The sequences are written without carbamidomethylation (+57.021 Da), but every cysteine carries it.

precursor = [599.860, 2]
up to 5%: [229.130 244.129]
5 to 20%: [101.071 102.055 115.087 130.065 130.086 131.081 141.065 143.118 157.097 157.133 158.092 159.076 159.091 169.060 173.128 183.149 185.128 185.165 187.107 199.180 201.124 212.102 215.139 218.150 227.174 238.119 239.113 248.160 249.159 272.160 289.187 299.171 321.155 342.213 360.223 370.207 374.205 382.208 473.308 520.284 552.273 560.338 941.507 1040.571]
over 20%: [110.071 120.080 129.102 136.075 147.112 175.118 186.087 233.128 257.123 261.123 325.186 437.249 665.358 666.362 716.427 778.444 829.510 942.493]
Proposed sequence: ANAILGVSLAAAK
Assignment confidence: very strong, 99%
Alternatives: none close
Modifications: none | Elemental formula: C53H95N15O16 | Calculated mass: 1197.7081 Da | Bonds covered: 10 of 12 | Protein: phosphopyruvate hydratase (DASC09_020680, A0AAV5QIS0) | Position in protein: 108-120 | Specificity: one end was not made by the enzyme | Residues whose order the peaks leave open: A1-N2, G6-V7
Peak assignments:
- y1, 147.112
- y2, 218.150
- y3, 289.187
- y4, 360.223
- y5, 473.308
- y6, 560.338
- y8, 716.427
- y9, 829.510
- b2, 186.087
- b3, 257.123
- b4, 370.207
- y1-H2O, 129.102
- y1-NH3, 130.086
- y2-NH3, 201.124
- y3-NH3, 272.160
- y4-H2O, 342.213
- b2-NH3, 169.060
- b3-H2O, 239.113
- a2, 158.092
- a3, 229.130
- int GVS, 244.129
- int NAI, 299.171

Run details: The analysed material came from Saccharomycopsis capsularis. Cells scraped from YPD agar; Preomics iST lysis, LysC/trypsin digestion, with or without iST column fractionation; C18 nanoLC (60 or 180 min gradient) on Q Exactive, data-dependent top-12 HCD. Conditions of this sample: strain: CBS5638; material: cells; time: 3 days (vegetative growth); medium: YPD agar. The digesting enzyme was trypsin. MS2 spectra: HCD, acquired on Q Exactive.